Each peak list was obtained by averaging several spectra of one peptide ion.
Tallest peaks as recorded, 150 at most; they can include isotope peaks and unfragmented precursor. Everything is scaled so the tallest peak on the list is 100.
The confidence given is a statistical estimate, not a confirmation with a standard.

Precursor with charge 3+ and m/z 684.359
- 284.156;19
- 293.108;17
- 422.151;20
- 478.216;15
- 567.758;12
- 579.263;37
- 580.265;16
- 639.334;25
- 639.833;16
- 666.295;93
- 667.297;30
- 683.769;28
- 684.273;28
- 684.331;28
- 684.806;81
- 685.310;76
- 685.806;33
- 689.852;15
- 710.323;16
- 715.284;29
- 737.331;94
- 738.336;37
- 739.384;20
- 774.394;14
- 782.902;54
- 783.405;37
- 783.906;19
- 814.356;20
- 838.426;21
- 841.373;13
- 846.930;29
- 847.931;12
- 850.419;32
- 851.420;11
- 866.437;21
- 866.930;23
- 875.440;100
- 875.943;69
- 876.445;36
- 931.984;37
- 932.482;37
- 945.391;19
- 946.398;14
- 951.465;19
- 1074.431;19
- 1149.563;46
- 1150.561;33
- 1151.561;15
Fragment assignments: b3-H2O (284.16) | y4 (478.22) | y5 (579.26) | y5 isotope (580.27) | y12^2+ (639.33) | y12^2+ isotope (639.83) | y6 (666.30) | y6 isotope (667.30) | y13^2+ (689.85) | y7 (737.33) | y7 isotope (738.34) | y14^2+ (739.38) | b8 (774.39) | y15^2+ (782.90) | y15^2+ isotope (783.41) | y15^2+ 2nd isotope (783.91) | y16-NH3^2+ (838.43) | y16^2+ (846.93) | y8 (850.42) | y8 isotope (851.42) | y17-H2O^2+ (866.44) | y17-H2O^2+ isotope (866.93) | y17^2+ (875.44) | y17^2+ isotope (875.94) | y17^2+ 2nd isotope (876.45) | y18^2+ (931.98) | y18^2+ isotope (932.48) | y9 (951.47) | y11 (1149.56) | y11 isotope (1150.56) | y11 2nd isotope (1151.56)
What it could be:
* STLGQSVTKPTTLASTSSER, probability 99%
Theoretical neutral mass: 2050.0542 Da
Order not fixed by the main ion series: S1-T2, P10-T11, S17-R20

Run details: Organism of origin: Zea mays. Frag. method: CID.